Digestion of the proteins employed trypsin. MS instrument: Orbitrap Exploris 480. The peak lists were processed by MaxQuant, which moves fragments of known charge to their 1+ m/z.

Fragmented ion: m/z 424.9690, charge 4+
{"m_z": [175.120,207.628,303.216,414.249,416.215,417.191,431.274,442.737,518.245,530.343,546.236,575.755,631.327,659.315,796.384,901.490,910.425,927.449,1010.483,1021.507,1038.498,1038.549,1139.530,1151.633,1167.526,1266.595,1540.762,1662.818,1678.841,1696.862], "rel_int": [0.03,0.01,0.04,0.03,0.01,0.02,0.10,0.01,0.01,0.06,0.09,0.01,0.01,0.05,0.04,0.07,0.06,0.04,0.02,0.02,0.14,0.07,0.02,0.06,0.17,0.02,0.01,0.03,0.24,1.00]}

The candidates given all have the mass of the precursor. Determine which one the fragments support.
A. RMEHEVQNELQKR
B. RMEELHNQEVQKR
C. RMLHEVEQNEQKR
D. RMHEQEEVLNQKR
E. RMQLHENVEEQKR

B, that is, RMEELHNQEVQKR.

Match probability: 99%
Annotation:
m/z 1696.862: precursor
m/z 1167.526: b9
m/z 431.274: y3
m/z 546.236: b4
m/z 901.490: y7
m/z 1038.549: y8
m/z 1151.633: y9
m/z 530.343: y4
m/z 910.425: b7
m/z 659.315: b5
m/z 303.216: y2
m/z 796.384: b6
m/z 175.120: y1
m/z 414.249: y3-NH3
m/z 417.191: b3
m/z 1139.530: a9
m/z 1266.595: b10
m/z 575.755: b9-NH3 2+
m/z 442.737: y7-NH3 2+
m/z 207.628: y3-NH3 2+
m/z 518.245: a4
m/z 631.327: a5
m/z 1540.762: y12